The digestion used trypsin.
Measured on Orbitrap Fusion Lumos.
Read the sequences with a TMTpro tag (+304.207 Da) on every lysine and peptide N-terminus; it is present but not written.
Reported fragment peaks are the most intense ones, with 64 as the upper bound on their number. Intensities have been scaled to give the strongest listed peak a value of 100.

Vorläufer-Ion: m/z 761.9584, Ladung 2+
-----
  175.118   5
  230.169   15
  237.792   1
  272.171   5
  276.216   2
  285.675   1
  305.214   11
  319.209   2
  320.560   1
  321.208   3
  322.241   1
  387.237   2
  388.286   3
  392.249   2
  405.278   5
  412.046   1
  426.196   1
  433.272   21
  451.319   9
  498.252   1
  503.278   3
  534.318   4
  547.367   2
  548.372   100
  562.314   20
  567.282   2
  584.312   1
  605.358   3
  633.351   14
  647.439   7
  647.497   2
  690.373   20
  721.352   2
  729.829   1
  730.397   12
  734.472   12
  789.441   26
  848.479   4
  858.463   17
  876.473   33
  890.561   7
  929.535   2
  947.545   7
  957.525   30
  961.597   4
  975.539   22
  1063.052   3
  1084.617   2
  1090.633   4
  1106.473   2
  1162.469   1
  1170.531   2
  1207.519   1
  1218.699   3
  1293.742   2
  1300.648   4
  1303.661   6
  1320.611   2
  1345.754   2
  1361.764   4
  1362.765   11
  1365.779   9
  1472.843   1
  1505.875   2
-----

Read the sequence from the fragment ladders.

The precursor m/z of 761.9584 at charge 2+ translates to a neutral mass of 1521.902 Da.

y ions, from the C-terminus, starting at water plus a proton (19.018):
y1 451.319: +432.301 = K(+304.21)
y2 548.372: +97.053 = P
y3 647.439: +99.067 = V
y4 734.472: +87.033 = S
y 890.561: +156.089 = possibly R, or G + V
y 961.597: +71.036 = A
y 1090.633: +129.036 = E
Last y ion to MH+: 432.28 = Q with the terminal +304.21

b ladder from the N-terminus, baseline proton = 1.007:
b1 433.272: +432.265 = Q with the terminal +304.21
b2 562.314: +129.042 = E
b3 633.351: +71.037 = A
b4 690.373: +57.022 = G
b5 789.441: +99.068 = V
b6 876.473: +87.032 = S
b7 975.539: +99.066 = V
From the end of the b ladder to the whole peptide (MH+, less water): 529.36 = possibly K(+304.21) + P

Record: peptide QEAGVSVPK, matched; mass 1521.901 Da, calculated.

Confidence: 99%
Marked peaks: y_1 (451.319); y_2 (548.372); y_3 (647.439); y_4 (734.472); y_6 (890.561); y_7 (961.597); y_8 (1090.633); b_1 (433.272); b_2 (562.314); b_3 (633.351); b_4 (690.373); b_5 (789.441); b_6 (876.473); b_7 (975.539); b_6-18 (858.463); b_7-18 (957.525); a_1 (405.278); a_2 (534.318); a_3 (605.358); a_6 (848.479); a_7 (947.545); intact tag (305.214)